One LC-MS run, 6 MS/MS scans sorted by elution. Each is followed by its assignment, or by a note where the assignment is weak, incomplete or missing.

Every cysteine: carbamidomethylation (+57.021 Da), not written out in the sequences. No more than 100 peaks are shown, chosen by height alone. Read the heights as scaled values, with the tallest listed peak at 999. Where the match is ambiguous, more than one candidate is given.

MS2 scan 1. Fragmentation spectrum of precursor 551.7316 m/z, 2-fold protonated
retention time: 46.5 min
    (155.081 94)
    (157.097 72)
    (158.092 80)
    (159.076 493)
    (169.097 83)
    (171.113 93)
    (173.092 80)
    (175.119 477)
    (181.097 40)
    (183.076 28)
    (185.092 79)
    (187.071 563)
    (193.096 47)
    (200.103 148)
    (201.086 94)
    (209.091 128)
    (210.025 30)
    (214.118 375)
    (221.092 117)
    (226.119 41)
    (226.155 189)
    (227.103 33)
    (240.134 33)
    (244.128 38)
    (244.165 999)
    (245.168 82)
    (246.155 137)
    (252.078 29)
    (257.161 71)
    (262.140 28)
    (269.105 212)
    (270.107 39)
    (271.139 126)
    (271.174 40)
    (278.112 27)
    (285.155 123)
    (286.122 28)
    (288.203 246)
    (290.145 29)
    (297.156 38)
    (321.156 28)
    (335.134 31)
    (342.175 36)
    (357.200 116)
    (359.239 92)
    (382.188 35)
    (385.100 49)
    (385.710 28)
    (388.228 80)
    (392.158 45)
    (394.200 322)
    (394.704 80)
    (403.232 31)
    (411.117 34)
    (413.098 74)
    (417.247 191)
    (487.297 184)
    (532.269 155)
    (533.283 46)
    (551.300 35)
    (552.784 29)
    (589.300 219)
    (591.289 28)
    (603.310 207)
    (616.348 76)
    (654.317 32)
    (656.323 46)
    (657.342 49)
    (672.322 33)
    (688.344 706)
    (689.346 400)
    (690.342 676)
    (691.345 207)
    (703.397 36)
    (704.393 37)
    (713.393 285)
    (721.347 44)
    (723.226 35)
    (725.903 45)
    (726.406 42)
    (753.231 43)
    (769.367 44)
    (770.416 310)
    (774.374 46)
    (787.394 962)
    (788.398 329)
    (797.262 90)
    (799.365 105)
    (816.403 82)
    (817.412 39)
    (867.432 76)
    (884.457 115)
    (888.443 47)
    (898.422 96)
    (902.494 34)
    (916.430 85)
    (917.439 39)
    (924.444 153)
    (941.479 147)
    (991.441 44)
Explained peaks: no assignments
Sequence: no confident match
Observed mass: 1101.449 Da
A peptide near this m/z would explain some peaks: AAAAQPGMIDR, charge 2, m/z 550.78; its peaks: y1 175.119, b3 214.118, b4 285.155, y2 290.145, y3 403.232, y5 591.289, y6 688.344, y7 816.403

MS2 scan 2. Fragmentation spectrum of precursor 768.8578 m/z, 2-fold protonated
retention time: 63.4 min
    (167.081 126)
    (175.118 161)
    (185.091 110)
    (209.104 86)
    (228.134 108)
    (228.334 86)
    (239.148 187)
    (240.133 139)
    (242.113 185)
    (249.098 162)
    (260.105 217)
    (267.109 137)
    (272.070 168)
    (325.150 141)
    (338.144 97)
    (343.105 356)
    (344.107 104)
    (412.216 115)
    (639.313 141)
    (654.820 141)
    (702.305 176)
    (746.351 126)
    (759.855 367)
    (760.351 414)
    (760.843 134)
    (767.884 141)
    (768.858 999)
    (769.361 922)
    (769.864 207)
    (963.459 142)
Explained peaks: no assignments
Sequence: no reliable match
Observed mass: 1535.701 Da

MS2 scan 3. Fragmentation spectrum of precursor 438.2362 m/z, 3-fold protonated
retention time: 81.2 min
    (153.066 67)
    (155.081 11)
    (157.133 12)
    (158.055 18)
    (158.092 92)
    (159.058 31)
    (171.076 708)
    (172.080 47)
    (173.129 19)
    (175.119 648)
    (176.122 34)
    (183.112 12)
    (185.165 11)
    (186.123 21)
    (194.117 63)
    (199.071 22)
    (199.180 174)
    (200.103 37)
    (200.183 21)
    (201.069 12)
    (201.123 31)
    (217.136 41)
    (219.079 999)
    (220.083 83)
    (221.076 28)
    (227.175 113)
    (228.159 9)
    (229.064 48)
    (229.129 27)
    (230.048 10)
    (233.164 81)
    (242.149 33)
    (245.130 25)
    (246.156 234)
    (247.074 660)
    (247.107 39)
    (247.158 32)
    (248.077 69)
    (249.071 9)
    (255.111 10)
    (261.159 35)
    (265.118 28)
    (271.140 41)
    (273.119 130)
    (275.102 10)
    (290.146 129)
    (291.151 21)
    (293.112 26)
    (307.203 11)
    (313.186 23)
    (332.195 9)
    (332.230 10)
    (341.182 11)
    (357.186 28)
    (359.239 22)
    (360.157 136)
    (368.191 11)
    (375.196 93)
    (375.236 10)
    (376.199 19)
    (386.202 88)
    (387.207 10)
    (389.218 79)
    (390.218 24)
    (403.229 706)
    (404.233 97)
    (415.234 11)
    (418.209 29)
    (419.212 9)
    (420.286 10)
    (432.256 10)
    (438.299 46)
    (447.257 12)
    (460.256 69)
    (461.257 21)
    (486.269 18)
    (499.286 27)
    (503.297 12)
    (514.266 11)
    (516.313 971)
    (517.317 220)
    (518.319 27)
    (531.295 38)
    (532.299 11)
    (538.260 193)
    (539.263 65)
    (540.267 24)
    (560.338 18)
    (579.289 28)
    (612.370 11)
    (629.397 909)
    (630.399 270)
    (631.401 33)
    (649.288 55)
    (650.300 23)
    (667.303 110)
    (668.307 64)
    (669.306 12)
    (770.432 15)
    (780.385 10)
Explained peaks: no assignments
Sequence: no confident match
Observed mass: 1311.687 Da

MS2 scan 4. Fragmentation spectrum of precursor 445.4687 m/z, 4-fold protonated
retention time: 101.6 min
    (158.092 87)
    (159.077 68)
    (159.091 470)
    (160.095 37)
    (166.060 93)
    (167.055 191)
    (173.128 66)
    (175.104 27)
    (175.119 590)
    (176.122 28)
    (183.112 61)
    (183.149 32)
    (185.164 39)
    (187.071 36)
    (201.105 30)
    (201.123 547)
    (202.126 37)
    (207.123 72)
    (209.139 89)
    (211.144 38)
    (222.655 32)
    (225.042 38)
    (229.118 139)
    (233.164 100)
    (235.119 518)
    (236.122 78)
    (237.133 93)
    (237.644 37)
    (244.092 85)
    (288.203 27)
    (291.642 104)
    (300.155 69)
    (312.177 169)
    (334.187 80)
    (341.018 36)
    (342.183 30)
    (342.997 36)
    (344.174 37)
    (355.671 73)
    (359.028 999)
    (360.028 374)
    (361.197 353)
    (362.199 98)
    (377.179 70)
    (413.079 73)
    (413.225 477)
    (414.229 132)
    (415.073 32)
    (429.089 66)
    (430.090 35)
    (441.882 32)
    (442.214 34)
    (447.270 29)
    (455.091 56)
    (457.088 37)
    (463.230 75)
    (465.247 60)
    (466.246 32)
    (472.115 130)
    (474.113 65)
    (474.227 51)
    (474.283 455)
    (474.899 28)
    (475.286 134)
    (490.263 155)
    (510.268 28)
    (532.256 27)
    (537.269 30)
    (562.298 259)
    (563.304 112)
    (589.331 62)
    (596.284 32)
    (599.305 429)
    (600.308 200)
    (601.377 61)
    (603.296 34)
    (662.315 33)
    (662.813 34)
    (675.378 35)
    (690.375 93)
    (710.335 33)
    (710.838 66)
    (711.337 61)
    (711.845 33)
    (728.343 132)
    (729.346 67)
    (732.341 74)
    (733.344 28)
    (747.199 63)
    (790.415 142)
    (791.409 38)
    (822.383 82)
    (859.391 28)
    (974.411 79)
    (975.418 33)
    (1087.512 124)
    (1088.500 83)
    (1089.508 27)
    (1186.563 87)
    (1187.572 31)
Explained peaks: no assignments
Sequence: no confident match
Observed mass: 1777.846 Da
A peptide near this m/z would explain some peaks: GADLPHVLDMEWTHR, charge 4, m/z 444.97; its peaks: y1 175.119, b3 244.092, y2 312.177, y3 413.225, y4 599.305, y5 728.343, y6 859.391, y7 974.411, y9 1186.563

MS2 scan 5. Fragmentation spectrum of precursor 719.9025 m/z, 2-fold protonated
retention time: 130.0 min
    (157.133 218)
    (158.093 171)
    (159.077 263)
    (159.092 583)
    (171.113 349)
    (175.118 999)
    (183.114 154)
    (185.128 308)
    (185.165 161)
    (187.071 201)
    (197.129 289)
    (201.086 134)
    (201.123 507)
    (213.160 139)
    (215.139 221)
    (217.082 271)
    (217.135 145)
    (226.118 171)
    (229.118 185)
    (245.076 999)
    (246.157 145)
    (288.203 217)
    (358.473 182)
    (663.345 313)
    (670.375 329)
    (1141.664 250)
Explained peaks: no assignments
Sequence: unassigned
Observed mass: 1437.790 Da

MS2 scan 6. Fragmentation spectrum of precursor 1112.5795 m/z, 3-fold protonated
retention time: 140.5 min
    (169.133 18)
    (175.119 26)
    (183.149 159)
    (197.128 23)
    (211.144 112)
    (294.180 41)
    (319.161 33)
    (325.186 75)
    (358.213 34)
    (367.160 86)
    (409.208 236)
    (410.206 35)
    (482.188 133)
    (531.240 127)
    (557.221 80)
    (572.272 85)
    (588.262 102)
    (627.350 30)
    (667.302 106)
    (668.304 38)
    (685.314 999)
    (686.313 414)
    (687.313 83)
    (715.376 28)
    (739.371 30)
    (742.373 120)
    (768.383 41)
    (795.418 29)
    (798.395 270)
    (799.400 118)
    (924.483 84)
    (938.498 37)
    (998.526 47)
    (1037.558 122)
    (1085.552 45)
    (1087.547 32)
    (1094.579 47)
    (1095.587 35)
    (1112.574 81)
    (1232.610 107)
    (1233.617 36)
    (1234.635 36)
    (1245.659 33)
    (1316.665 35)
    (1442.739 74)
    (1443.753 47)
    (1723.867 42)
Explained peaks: no assignments
Sequence: no confident match
Observed mass: 3334.717 Da

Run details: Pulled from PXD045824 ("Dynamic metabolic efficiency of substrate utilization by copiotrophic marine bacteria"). Species in the dataset: Alteromonas macleodii and Ruegeria pomeroyi DSS-3. Experimental condition: strain: DSS-3; material: cells; medium: acetate. Peptides were produced with trypsin as the protease. Note that the instrument was Orbitrap Fusion.